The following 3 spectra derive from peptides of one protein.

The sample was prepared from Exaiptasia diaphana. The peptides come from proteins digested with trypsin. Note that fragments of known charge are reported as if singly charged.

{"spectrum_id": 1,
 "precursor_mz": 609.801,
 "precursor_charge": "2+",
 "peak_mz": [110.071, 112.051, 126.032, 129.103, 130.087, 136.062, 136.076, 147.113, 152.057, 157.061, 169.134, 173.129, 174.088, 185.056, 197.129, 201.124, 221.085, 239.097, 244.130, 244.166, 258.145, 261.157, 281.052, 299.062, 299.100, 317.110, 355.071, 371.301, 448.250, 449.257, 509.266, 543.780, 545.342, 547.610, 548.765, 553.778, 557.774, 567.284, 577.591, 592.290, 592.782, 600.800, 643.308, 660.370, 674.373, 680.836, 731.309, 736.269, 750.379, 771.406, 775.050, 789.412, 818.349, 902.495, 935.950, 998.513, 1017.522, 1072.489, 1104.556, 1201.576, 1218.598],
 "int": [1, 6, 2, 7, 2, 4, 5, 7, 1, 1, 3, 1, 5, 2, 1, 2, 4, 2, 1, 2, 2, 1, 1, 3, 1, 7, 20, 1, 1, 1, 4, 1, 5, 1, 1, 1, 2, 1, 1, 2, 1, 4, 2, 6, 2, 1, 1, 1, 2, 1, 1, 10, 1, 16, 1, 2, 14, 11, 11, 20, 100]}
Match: NSDLEDRLEK
Assignment confidence: very strong, 99%
Peak assignments:
129.103	y1-18
130.087	y1-17
147.113	y1
174.088	a2
185.056	b2-17
258.145	y2-18
299.100	b3-18
317.110	b3
509.266	y8^2
543.780	y9-18^2
545.342	y4
600.800	precursor-18^2
660.370	y5
771.406	y6-18
789.412	y6
902.495	y7
1017.522	y8
1072.489	b9
1104.556	y9
1218.598	precursor

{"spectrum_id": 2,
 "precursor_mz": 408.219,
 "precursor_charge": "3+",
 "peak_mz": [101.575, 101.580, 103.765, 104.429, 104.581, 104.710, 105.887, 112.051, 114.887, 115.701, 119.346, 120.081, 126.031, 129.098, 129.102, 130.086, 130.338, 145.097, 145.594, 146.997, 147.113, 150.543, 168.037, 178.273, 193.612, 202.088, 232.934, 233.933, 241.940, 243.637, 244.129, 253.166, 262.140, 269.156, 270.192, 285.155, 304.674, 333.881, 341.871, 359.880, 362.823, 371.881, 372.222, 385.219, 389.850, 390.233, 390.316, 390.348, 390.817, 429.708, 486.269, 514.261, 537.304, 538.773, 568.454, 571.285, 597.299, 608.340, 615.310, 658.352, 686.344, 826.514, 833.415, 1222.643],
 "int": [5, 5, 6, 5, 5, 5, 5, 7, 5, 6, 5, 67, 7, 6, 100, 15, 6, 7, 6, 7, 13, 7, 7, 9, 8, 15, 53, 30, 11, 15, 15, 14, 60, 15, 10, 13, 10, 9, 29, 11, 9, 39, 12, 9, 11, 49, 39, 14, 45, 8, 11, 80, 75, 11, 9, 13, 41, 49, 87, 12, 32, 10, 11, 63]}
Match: LRDETAFKDK
Assignment confidence: very strong, 99%
Peak assignments:
120.081	immonium F
129.102	y1-18
130.086	y1-17
147.113	y1
244.129	y2-18
253.166	b2-17
262.140	y2
269.156	y4^2
270.192	b2
304.674	y5^2
372.222	y3-18
385.219	b3
390.233	y3
486.269	a4
514.261	b4
537.304	y4
538.773	b9^2
597.299	b5-18
608.340	y5
615.310	b5
658.352	a6
686.344	b6
833.415	b7
1222.643	precursor

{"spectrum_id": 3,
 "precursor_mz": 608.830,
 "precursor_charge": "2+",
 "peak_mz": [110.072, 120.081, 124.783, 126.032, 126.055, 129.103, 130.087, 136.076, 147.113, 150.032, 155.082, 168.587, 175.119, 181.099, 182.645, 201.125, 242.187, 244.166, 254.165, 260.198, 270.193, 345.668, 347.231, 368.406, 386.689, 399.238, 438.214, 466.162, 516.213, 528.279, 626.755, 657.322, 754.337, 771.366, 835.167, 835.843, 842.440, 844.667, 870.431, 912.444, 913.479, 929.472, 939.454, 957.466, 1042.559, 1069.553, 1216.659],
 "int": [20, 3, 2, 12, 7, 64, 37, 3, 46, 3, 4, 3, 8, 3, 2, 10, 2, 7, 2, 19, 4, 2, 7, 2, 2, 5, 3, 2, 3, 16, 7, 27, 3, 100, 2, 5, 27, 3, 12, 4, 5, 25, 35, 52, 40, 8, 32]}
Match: RLEEENVSLK
Assignment confidence: very strong, 99%
Peak assignments:
129.103	y1-18
130.087	y1-17
147.113	y1
201.125	internal-SL
242.187	y2-18
260.198	y2
270.193	b2
347.231	y3
399.238	b3
528.279	b4
657.322	b5
754.337	b6-17
771.366	b6
842.440	a7
870.431	b7
929.472	a8
939.454	b8-18
957.466	b8
1216.659	precursor

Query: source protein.
Uncharacterized protein (A0A913WWE5).